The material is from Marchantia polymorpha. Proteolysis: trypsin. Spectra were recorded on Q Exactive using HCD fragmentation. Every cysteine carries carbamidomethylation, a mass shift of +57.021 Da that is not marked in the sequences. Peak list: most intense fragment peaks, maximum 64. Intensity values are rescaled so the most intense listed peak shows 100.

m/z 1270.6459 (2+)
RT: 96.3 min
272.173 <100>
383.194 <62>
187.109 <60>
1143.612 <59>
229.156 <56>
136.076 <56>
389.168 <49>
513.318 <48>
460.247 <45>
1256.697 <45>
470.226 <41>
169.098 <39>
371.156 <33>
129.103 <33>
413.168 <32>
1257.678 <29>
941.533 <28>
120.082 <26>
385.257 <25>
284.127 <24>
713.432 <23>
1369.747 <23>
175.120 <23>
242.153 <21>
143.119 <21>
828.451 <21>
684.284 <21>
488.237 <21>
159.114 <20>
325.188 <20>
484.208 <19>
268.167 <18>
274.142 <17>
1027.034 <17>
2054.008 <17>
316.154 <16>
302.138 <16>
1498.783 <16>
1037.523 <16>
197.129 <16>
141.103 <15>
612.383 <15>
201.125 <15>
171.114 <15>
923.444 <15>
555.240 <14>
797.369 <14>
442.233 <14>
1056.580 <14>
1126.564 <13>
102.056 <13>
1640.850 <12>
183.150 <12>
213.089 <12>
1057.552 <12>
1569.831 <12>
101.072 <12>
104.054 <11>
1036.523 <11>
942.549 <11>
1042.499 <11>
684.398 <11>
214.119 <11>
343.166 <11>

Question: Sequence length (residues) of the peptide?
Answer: 24 residues long.

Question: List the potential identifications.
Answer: SVSDVPDAEAAEIISDIDTVQIPR (prob. 99%)

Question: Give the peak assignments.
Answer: 101.072 [immonium Q], 102.056 [immonium E], 159.114 [a2], 169.098 [b2-H2O], 175.120 [y1], 187.109 [b2], 197.129 [VP internal], 201.125 [IS internal], 213.089 [PD internal], 242.153 [QI internal], 272.173 [y2], 274.142 [b3], 284.127 [PDA internal], 302.138 [VSD internal], 316.154 [ISD internal], 371.156 [b4-H2O], 383.194 [VPDA internal], 385.257 [y3], 389.168 [b4], 413.168 [PDAE internal], 470.226 [b5-H2O], 484.208 [PDAEA internal], 488.237 [b5], 513.318 [y4], 555.240 [PDAEAA internal], 612.383 [y5], 713.432 [y6], 828.451 [y7], 941.533 [y8], 1027.034 [y19++], 1056.580 [y9], 1126.564 [y10-NH3], 1143.612 [y10], 1256.697 [y11], 1369.747 [y12], 1498.783 [y13], 1569.831 [y14]

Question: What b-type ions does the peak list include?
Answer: b2, b3, b4 and b5.

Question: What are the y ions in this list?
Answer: y1, y2, y3, y4, y5, y6, y7, y8, y9, y10, y11, y12, y13, y14 and y19.

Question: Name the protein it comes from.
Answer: non-specific serine/threonine protein kinase (AXG93_464s1110, A0A176WQH4), residues 103 to 126; it is shared, with other genes numbering 1.

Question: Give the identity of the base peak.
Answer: Ion y2 is the peak at m/z 272.173: the last 2 residues (PR), charge 1+.